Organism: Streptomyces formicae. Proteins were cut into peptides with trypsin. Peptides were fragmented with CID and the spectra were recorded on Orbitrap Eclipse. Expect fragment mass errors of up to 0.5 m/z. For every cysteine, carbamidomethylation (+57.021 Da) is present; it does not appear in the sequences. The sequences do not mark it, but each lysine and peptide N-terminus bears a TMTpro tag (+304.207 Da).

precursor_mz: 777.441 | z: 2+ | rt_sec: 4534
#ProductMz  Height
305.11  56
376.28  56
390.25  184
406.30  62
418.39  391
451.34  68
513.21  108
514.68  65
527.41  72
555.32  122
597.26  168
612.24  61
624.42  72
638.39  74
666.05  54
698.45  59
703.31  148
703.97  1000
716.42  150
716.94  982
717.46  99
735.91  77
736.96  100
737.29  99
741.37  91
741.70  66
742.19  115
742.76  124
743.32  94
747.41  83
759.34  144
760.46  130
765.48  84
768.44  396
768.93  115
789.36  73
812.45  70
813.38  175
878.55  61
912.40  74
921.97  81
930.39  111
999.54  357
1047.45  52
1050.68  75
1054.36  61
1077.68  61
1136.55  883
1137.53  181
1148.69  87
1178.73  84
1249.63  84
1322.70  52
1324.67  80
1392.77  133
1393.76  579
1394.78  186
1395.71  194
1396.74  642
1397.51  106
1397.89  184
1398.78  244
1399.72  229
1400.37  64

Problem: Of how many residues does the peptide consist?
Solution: Number of residues: 11.

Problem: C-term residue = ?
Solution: It is arginine (R).

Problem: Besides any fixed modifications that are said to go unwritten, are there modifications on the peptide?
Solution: No.

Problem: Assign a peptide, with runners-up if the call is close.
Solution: IHSVASFFVSR
Probability: 99%
Other candidates: nothing close

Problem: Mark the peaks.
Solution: 390.25: a1+ | 418.39: b1+ | 527.41: a2+ | 555.32: b2+ | 624.42: b3-H2O+ | 638.39: y5-NH3+ | 741.37: b4+ | 768.44: parent-H2O++ | 812.45: b5+ | 813.38: y7+ | 912.40: y8+ | 999.54: y9+ | 1136.55: y10+ | 1137.53: y10+ isotope